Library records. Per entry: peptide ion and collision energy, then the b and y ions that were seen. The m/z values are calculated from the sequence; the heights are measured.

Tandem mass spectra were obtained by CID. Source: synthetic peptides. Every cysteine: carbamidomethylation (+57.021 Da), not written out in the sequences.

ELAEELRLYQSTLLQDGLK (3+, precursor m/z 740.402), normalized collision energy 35
243.134 | 19 b(2);
260.197 | 9 y(2);
314.171 | 11 b(3);
317.218 | 36 y(3);
337.198 | 7 y(6)^2;
393.740 | 23 y(7)^2;
421.224 | 4 b(7)^2;
432.245 | 83 y(4);
443.214 | 11 b(4);
444.263 | 26 y(8)^2;
477.766 | 24 b(8)^2;
487.779 | 14 y(9)^2;
551.809 | 55 y(10)^2;
559.298 | 60 b(9)^2;
560.304 | 343 y(5);
572.256 | 19 b(5);
623.327 | 86 b(10)^2;
633.340 | 39 y(11)^2;
673.388 | 999 y(6);
685.340 | 42 b(6);
689.882 | 14 y(12)^2;
717.367 | 90 b(12)^2;
767.933 | 119 y(13)^2;
773.909 | 176 b(13)^2;
786.472 | 407 y(7);
824.475 | 80 y(14)^2;
830.451 | 189 b(14)^2;
841.441 | 32 b(7);
887.520 | 109 y(8);
888.996 | 120 y(15)^2;
894.481 | 70 b(15)^2;
951.994 | 22 b(16)^2;
953.518 | 150 y(16)^2;
954.525 | 117 b(8);
974.552 | 251 y(9);
980.505 | 79 b(17)^2;
989.036 | 438 y(17)^2;
1037.047 | 127 b(18)^2;
1045.578 | 12 y(18)^2;
1102.610 | 102 y(10);
1117.589 | 54 b(9);
1245.647 | 20 b(10);
1265.674 | 8 y(11);
1332.679 | 7 b(11);
1378.758 | 2 y(12);
1433.727 | 6 b(12);
1534.859 | 1 y(13);
1546.811 | 5 b(13);
1659.895 | 1 b(14)

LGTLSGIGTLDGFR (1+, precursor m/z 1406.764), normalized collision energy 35
494.236 | 180 y(4);
529.298 | 142 b(6);
607.320 | 295 y(5);
642.382 | 193 b(7);
699.404 | 143 b(8);
708.367 | 152 y(6);
765.389 | 437 y(7);
878.473 | 358 y(8);
935.495 | 999 y(9);
1022.527 | 806 y(10);
1028.562 | 438 b(11);
1135.611 | 450 y(11);
1232.652 | 289 b(13);
1236.658 | 779 y(12);
1293.680 | 262 y(13)

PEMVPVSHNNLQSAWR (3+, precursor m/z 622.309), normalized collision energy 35
175.119 | 1 y(1);
181.103 | 1 y(2)^2;
227.103 | 97 b(2);
260.137 | 2 y(4)^2;
324.167 | 5 y(5)^2;
358.143 | 143 b(3);
361.198 | 13 y(2);
432.235 | 16 y(3);
439.215 | 16 b(8)^2;
457.212 | 116 b(4);
494.752 | 8 y(8)^2;
496.237 | 22 b(9)^2;
519.267 | 54 y(4);
553.258 | 35 b(10)^2;
554.264 | 14 b(5);
563.281 | 49 y(9)^2;
606.797 | 44 y(10)^2;
609.800 | 61 b(11)^2;
647.326 | 77 y(5);
653.333 | 6 b(6);
656.331 | 12 y(11)^2;
673.830 | 13 b(12)^2;
704.858 | 999 y(12)^2;
717.346 | 5 b(13)^2;
740.365 | 9 b(7);
752.864 | 15 b(14)^2;
754.392 | 181 y(13)^2;
760.410 | 39 y(6);
819.912 | 602 y(14)^2;
845.904 | 4 b(15)^2;
874.453 | 30 y(7);
877.424 | 11 b(8);
884.433 | 151 y(15)^2;
988.496 | 41 y(8);
991.467 | 2 b(9);
1105.510 | 3 b(10);
1125.555 | 9 y(9);
1212.587 | 9 y(10);
1218.594 | 1 b(11);
1311.655 | 3 y(11);
1408.708 | 5 y(12);
1504.721 | 1 b(14)

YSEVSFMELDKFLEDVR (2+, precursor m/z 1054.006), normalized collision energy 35
380.145 | 101 b(3);
389.214 | 120 y(3);
479.214 | 81 b(4);
511.269 | 40 y(8)^2;
518.257 | 75 y(4);
566.246 | 91 b(5);
631.341 | 263 y(5);
632.333 | 166 y(10)^2;
665.305 | 18 b(11)^2;
713.314 | 57 b(6);
738.839 | 131 b(12)^2;
771.387 | 205 y(12)^2;
778.409 | 530 y(6);
795.381 | 111 b(13)^2;
814.903 | 262 y(13)^2;
844.355 | 110 b(7);
859.903 | 32 b(14)^2;
864.437 | 401 y(14)^2;
906.504 | 999 y(7);
928.959 | 68 y(15)^2;
972.475 | 218 y(16)^2;
973.397 | 225 b(8);
1021.531 | 801 y(8);
1086.481 | 38 b(9);
1134.615 | 469 y(9);
1201.508 | 252 b(10);
1263.658 | 373 y(10);
1329.603 | 117 b(11);
1394.698 | 568 y(11);
1476.672 | 122 b(12);
1541.767 | 258 y(12);
1589.756 | 66 b(13);
1628.799 | 352 y(13);
1718.798 | 122 b(14);
1727.867 | 48 y(14);
1833.825 | 826 b(15);
1932.894 | 46 b(16);
1943.942 | 8 y(16)

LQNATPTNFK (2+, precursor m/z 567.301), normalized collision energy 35
242.150 | 284 b(2);
294.181 | 36 y(2);
303.666 | 1 y(5)^2;
354.190 | 9 y(6)^2;
356.193 | 78 b(3);
389.708 | 2 y(7)^2;
408.224 | 17 y(3);
427.230 | 159 b(4);
446.730 | 12 y(8)^2;
510.759 | 131 y(9)^2;
528.278 | 159 b(5);
606.325 | 491 y(5);
625.330 | 5 b(6);
707.372 | 291 y(6);
726.378 | 2 b(7);
778.409 | 157 y(7);
840.421 | 31 b(8);
892.452 | 999 y(8);
987.489 | 26 b(9);
1020.511 | 36 y(9)

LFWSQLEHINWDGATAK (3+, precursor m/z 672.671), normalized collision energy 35
218.150 | 1 y(2);
224.132 | 1 y(5)^2;
261.160 | 67 b(2);
281.645 | 1 y(6)^2;
319.198 | 3 y(3);
374.685 | 5 y(7)^2;
390.235 | 3 y(4);
431.706 | 15 y(8)^2;
447.239 | 45 b(3);
447.256 | 45 y(5);
488.248 | 9 y(9)^2;
521.261 | 8 b(8)^2;
534.271 | 14 b(4);
556.778 | 33 y(10)^2;
562.283 | 32 y(6);
577.803 | 8 b(9)^2;
621.299 | 27 y(11)^2;
662.330 | 13 b(5);
677.841 | 3 y(12)^2;
727.864 | 19 b(11)^2;
741.870 | 52 y(13)^2;
748.362 | 32 y(7);
775.414 | 15 b(6);
785.378 | 256 b(12)^2;
785.386 | 256 y(14)^2;
849.407 | 8 b(14)^2;
862.405 | 31 y(8);
878.426 | 999 y(15)^2;
904.456 | 19 b(7);
935.450 | 8 b(16)^2;
951.960 | 53 y(16)^2;
975.489 | 5 y(9);
1041.515 | 4 b(8);
1112.548 | 3 y(10);
1154.599 | 3 b(9);
1241.591 | 1 y(11);
1268.642 | 3 b(10);
1354.675 | 1 y(12)

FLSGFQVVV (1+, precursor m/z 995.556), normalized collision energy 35
348.192 | 9 b(3);
405.213 | 20 b(4);
444.282 | 27 y(4);
552.282 | 32 b(5);
591.350 | 15 y(5);
648.372 | 59 y(6);
680.340 | 145 b(6);
735.404 | 50 y(7);
779.409 | 603 b(7);
848.488 | 2 y(8);
878.477 | 999 b(8)

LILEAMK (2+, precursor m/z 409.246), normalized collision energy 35
147.113 | 9 y(1);
227.175 | 283 b(2);
239.620 | 1 y(4)^2;
278.153 | 6 y(2);
296.162 | 4 y(5)^2;
340.259 | 18 b(3);
349.190 | 13 y(3);
352.704 | 4 y(6)^2;
469.302 | 5 b(4);
478.233 | 40 y(4);
540.339 | 6 b(5);
591.317 | 999 y(5);
671.380 | 11 b(6);
704.401 | 30 y(6)

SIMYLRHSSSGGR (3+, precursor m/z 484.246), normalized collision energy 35
175.119 | 2 y(1);
201.123 | 49 b(2);
232.117 | 1 y(5)^2;
232.140 | 1 y(2);
289.162 | 4 y(3);
332.164 | 15 b(3);
344.162 | 9 y(7)^2;
376.194 | 14 y(4);
382.710 | 4 b(6)^2;
422.213 | 36 y(8)^2;
451.239 | 45 b(7)^2;
463.226 | 24 y(5);
478.755 | 308 y(9)^2;
494.755 | 26 b(8)^2;
495.227 | 26 b(4);
538.271 | 12 b(9)^2;
550.258 | 30 y(6);
560.286 | 142 y(10)^2;
581.787 | 3 b(10)^2;
608.311 | 31 b(5);
610.298 | 8 b(11)^2;
625.807 | 999 y(11)^2;
638.809 | 3 b(12)^2;
682.349 | 3 y(12)^2;
687.317 | 13 y(7);
764.412 | 9 b(6);
901.471 | 4 b(7)

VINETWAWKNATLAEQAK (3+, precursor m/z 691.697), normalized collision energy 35
213.160 | 29 b(2);
218.150 | 3 y(2);
238.129 | 1 y(4)^2;
327.203 | 16 b(3);
330.190 | 6 y(6)^2;
346.208 | 15 y(3);
380.714 | 16 y(7)^2;
416.232 | 6 y(8)^2;
456.245 | 20 b(4);
473.254 | 4 y(9)^2;
475.251 | 90 y(4);
537.301 | 75 y(10)^2;
546.288 | 269 y(5);
557.293 | 22 b(5);
564.795 | 11 b(9)^2;
621.817 | 82 b(10)^2;
630.341 | 64 y(11)^2;
657.336 | 111 b(11)^2;
659.372 | 222 y(6);
665.859 | 79 y(12)^2;
707.859 | 95 b(12)^2;
743.372 | 37 b(6);
758.899 | 92 y(13)^2;
760.420 | 189 y(7);
764.401 | 70 b(13)^2;
799.920 | 106 b(14)^2;
809.423 | 107 y(14)^2;
814.409 | 35 b(7);
831.457 | 39 y(8);
873.944 | 86 y(15)^2;
928.471 | 32 b(16)^2;
930.966 | 999 y(16)^2;
945.500 | 62 y(9);
963.989 | 62 b(17)^2;
987.508 | 44 y(17)^2;
1000.489 | 47 b(8);
1073.595 | 3 y(10);
1128.584 | 8 b(9);
1242.627 | 5 b(10);
1259.674 | 1 y(11);
1313.664 | 9 b(11);
1330.711 | 1 y(12);
1414.711 | 6 b(12);
1516.791 | 1 y(13);
1527.795 | 1 b(13);
1598.833 | 1 b(14)

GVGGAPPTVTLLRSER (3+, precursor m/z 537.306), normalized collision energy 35
157.097 | 13 b(2);
175.119 | 1 y(1);
196.100 | 1 y(3)^2;
214.119 | 4 b(3);
271.140 | 4 b(4);
274.151 | 1 y(4)^2;
304.162 | 1 y(2);
342.177 | 78 b(5);
387.235 | 1 y(6)^2;
391.194 | 1 y(3);
437.759 | 2 y(7)^2;
439.230 | 2 b(6);
487.293 | 1 y(8)^2;
586.343 | 5 y(10)^2;
634.870 | 490 y(11)^2;
653.878 | 1 b(14)^2;
660.379 | 1 y(5);
670.388 | 41 y(12)^2;
698.899 | 57 y(13)^2;
718.399 | 1 b(15)^2;
727.410 | 999 y(14)^2;
736.399 | 1 b(9);
773.463 | 1 y(6);
837.446 | 1 b(10);
874.510 | 1 y(7);
1171.679 | 1 y(10)

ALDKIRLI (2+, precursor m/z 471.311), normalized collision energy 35
185.128 | 146 b(2);
245.186 | 89 y(2);
271.171 | 2 b(5)^2;
300.155 | 137 b(3);
321.737 | 290 y(5)^2;
349.221 | 212 b(6)^2;
379.250 | 999 y(6)^2;
401.287 | 419 y(3);
405.763 | 282 b(7)^2;
428.250 | 84 b(4);
435.792 | 336 y(7)^2;
514.371 | 823 y(4);
541.334 | 133 b(5);
642.466 | 383 y(5);
697.436 | 97 b(6);
757.493 | 723 y(6);
810.520 | 32 b(7);
870.577 | 6 y(7)